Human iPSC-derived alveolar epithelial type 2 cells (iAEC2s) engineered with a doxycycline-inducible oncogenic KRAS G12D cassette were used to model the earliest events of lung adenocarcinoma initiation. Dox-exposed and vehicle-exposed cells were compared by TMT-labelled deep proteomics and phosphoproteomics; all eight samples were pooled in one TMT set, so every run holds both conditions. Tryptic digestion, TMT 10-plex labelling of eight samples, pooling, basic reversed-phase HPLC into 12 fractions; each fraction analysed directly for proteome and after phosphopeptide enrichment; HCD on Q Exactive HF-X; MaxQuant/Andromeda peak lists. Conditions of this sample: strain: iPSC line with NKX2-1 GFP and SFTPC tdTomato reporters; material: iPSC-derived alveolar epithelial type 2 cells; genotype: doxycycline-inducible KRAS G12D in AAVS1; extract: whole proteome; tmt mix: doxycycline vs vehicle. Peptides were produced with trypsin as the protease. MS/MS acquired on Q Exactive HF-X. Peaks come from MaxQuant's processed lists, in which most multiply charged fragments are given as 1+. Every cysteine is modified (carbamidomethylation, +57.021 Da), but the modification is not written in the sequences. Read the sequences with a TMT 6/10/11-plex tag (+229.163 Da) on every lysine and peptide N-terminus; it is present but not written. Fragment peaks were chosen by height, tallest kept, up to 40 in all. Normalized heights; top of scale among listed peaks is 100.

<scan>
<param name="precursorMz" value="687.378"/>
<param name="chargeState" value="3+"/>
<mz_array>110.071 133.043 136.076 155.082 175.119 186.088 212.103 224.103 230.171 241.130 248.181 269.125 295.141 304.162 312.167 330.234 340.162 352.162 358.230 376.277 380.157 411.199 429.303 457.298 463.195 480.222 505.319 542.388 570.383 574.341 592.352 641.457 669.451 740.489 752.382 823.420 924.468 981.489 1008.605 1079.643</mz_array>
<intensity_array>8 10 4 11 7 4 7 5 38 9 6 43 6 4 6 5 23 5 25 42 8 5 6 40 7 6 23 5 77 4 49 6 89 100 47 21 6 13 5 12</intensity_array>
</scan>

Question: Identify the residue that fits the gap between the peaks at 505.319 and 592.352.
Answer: The peaks are 87.033 apart, matching serine (S) with residue mass 87.032.

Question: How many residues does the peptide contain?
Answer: Length: 16 residues.

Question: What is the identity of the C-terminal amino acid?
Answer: It is lysine (K).

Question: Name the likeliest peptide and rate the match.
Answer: QVLVAPGNAGTACSEK (99%)

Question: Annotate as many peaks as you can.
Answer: 133.043 [imm. C(cam)], 155.082 [int PG], 186.088 [int NA], 230.171 [intact tag], 269.125 [int PGN], 330.234 [a1], 340.162 [int APGN], 358.230 [b1], 376.277 [y1], 429.303 [a2], 457.298 [b2], 505.319 [y2], 542.388 [a3], 570.383 [b3], 574.341 [y3-18], 592.352 [y3], 641.457 [a4], 669.451 [b4], 740.489 [b5], 752.382 [y4], 823.420 [y5], 924.468 [y6], 981.489 [y7], 1008.605 [b8], 1079.643 [b9]

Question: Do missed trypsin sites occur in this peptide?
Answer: No site was missed.

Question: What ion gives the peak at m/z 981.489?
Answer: Identity of m/z 981.489: y7 - the last 7 residues (GTACSEK), charge 1+.

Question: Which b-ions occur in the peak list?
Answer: b1, b2, b3, b4, b5, b8 and b9.